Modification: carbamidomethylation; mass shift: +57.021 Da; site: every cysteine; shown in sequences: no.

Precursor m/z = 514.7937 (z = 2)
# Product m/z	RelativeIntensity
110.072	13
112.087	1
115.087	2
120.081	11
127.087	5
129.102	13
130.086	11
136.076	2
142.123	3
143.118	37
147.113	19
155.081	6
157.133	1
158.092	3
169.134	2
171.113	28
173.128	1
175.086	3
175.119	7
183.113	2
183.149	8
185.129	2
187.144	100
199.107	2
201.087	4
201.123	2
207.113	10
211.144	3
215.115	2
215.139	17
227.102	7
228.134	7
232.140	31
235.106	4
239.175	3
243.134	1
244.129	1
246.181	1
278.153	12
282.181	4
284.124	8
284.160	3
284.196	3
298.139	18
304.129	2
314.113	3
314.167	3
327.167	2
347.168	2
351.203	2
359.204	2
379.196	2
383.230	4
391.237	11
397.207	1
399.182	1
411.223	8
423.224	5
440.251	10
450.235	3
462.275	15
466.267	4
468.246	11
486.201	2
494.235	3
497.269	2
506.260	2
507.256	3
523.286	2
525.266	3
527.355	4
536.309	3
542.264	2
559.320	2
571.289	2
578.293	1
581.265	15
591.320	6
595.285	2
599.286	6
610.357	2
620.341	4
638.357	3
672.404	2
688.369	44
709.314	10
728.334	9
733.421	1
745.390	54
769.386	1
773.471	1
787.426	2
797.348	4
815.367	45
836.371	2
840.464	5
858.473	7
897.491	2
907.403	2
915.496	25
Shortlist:
#1 LGLGPEALMK [0.99]
Modified residues: none; Mass error: -0.7 ppm; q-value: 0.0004; Neutral mass: 1027.573 Da
Peak identities: y1-H2O (129.102); y1-NH3 (130.086); a2 (143.118); y1 (147.113); b2 (171.113); int(GLG) (228.134); y2 (278.153); int(GPE) (284.124); b3 (284.196); int(PEA) (298.139); y3 (391.237); int(LGPE) (397.207); int(PEAL) (411.223); y4 (462.275); int(PEALM) (542.264); y5 (591.320); a7 (610.357); b7-H2O (620.341); b7 (638.357); y6 (688.369); b8-H2O (733.421); y7 (745.390); y8-H2O (840.464); y8 (858.473); y9-H2O (897.491); y9 (915.496)

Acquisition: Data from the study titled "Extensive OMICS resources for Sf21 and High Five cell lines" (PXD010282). The study's record names Spodoptera frugiperda and Trichoplusia ni. Digested with trypsin. Peaks come from MaxQuant's processed lists, in which most multiply charged fragments are given as 1+.